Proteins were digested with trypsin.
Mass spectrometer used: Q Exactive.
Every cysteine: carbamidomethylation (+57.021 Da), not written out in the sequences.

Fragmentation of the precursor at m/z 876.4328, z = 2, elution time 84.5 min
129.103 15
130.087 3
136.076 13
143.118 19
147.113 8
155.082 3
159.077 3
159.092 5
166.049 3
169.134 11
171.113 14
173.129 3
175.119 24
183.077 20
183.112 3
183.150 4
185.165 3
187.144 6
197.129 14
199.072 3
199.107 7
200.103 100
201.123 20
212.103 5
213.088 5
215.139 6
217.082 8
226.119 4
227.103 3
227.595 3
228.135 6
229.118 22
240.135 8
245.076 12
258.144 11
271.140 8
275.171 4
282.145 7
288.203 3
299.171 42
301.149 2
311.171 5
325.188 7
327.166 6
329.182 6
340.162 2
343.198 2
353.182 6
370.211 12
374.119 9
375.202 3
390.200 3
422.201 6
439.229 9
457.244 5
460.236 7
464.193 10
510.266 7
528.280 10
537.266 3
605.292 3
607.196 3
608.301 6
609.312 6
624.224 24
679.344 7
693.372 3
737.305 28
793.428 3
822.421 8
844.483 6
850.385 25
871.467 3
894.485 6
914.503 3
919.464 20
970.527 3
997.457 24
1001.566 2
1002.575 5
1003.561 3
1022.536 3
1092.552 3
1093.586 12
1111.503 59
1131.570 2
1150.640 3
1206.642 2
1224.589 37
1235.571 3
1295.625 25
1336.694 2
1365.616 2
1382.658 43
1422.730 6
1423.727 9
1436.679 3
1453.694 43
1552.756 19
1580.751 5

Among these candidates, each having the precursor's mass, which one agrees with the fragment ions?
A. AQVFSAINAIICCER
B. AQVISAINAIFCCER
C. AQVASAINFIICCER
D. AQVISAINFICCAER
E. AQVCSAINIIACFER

C. Looking at matched b and y ions, we get 9 for A, 7 for B, 17 for C, 6 for D and 6 for E.

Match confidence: secure
Peak annotations: int(VA-CO) (143.12) | int(AS) (159.08) | int(VA) (171.11) | y1 (175.12) | b2-NH3 (183.08) | b2 (200.10) | int(QV) (228.14) | int(VAS-H2O) (240.14) | int(VAS) (258.14) | b3-NH3 (282.15) | b3 (299.17) | int(VASA) (329.18) | int(ASAI) (343.20) | b4-NH3 (353.18) | b4 (370.21) | int(INF) (375.20) | b5-H2O (439.23) | b5 (457.24) | y3 (464.19) | b6-H2O (510.27) | b6 (528.28) | y4-NH3 (607.20) | y4 (624.22) | y5 (737.31) | y6 (850.39) | y7 (997.46) | y8 (1111.50) | y9 (1224.59) | y10 (1295.63) | y11 (1382.66) | y12-NH3 (1436.68) | y12 (1453.69) | y13 (1552.76)